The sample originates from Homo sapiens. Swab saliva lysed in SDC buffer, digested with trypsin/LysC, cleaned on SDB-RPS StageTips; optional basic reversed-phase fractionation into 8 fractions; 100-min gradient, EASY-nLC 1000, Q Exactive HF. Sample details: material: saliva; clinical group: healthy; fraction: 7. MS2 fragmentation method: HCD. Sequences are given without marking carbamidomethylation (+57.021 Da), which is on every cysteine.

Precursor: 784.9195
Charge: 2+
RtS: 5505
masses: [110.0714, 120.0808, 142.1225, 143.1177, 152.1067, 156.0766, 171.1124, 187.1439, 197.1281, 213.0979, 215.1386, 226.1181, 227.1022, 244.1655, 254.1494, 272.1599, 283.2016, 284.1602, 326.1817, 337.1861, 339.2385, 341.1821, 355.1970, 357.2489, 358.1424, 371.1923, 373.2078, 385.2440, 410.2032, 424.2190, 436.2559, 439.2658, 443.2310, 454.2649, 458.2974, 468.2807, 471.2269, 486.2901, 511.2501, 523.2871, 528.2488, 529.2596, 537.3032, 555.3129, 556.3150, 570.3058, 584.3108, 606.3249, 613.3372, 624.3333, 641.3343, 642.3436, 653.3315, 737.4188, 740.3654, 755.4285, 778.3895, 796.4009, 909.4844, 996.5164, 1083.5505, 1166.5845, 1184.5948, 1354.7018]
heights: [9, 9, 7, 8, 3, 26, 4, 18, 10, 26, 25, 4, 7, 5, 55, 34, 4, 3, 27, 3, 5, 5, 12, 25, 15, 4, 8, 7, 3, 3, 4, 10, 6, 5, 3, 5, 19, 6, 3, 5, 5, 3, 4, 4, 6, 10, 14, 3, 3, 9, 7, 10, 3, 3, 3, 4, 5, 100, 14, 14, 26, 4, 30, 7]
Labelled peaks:
* 110.07 = imm(H)
* 143.12 = internal-GL-CO
* 156.08 = y1+
* 171.11 = internal-GL
* 187.14 = a2+
* 197.13 = b2-H2O+
* 213.10 = y2+
* 215.14 = b2+
* 227.10 = internal-PE
* 244.17 = a3+
* 254.15 = b3-H2O+
* 272.16 = b3+
* 326.18 = y3+
* 357.25 = a4+
* 358.14 = internal-PEM
* 373.21 = internal-TGLT
* 385.24 = b4+
* 439.27 = y4+
* 458.30 = a5+
* 468.28 = b5-H2O+
* 471.23 = internal-IPEM
* 486.29 = b5+
* 555.31 = b6-H2O+
* 570.31 = y5+
* 584.31 = internal-PEMIL
* 641.33 = internal-PEMILG
* 642.34 = b7-H2O+
* 755.43 = b8-H2O+
* 778.39 = y7-H2O+
* 796.40 = y7+
* 909.48 = y8+
* 996.52 = y9+
* 1083.55 = y10+
* 1166.58 = y11-H2O+
* 1184.59 = y11+
* 1354.70 = y13+
Peptide candidates: {"LTGLTSSIPEMILGH": 0.99}
PTMs: none | Elemental formula: C69H117N17O22S | Theoretical neutral mass: 1567.8280 Da | Precursor mass error: -2.3 ppm | Explained intensity: 82% | Backbone bonds with an ion: 12 of 14 | From protein: Protein NDRG2 (NDRG2, Q9UN36) | Protein positions: 186-200 | Residues whose order the peaks leave open: L1-T2, P9-E10